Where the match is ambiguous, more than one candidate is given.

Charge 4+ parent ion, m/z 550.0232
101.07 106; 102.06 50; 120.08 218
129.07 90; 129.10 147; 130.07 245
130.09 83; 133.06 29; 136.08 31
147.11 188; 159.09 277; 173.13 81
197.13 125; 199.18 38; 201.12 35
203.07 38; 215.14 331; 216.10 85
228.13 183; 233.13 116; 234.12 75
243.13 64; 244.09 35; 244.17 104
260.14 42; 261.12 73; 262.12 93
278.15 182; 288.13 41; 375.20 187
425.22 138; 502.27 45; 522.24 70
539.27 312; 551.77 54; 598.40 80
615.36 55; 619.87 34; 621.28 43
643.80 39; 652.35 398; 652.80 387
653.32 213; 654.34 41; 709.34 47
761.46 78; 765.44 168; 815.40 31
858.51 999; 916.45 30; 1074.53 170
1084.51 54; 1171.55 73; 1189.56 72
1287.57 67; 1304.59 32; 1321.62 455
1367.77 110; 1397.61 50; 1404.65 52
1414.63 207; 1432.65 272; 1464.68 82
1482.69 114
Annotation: 147.11 = y1 +K; 278.15 = y2 +M; 425.22 = y3 +F; 539.27 = y4 +N; 652.35 = y5 +L; 765.44 = y6 +I; 216.10 = b2 +TN; 815.40 = b7; 916.45 = b8 +T; 551.77 = b9^2 +W; 1189.56 = b10 +S; 1304.59 = b11 +D; 652.80 = b11^2; 1432.65 = b12 +Q; 129.10 = y1-H2O; 130.09 = y1-NH3; 260.14 = y2-H2O; 261.12 = y2-NH3; 522.24 = y4-NH3; 1084.51 = b9-H2O; 1171.55 = b10-H2O; 1287.57 = b11-NH3; 643.80 = b11-H2O^2; 1414.63 = b12-H2O; 1404.65 = a12; 203.07 = SD internal; 228.13 = LN internal; 234.12 = NF-CO internal; 244.09 = DQ internal; 262.12 = NF internal; 288.13 = TW internal; 375.20 = LNF internal; 101.07 = Q immonium; 102.06 = E immonium; 120.08 = F immonium; 159.09 = W immonium
Suggested sequence: TNGKREETWSDQILNFMK (confident)
PTMs: none; Molecular formula: C95H149N27O31S; Precursor error: +0.2 ppm; Matched intensity: 54%; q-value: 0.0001; Protein's organism: Bacillus subtilis; Measured neutral mass: 2196.064 Da; Residues the ladder does not order: T1-N2, G3-E7

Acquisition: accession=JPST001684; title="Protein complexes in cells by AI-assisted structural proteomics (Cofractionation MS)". The sample derives from Bacillus subtilis subsp. subtilis str. 168. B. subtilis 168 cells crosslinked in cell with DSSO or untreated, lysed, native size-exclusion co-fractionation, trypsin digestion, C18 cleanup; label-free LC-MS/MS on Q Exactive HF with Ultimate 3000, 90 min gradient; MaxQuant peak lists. Experimental condition: strain: 168. The peptides come from proteins digested with trypsin.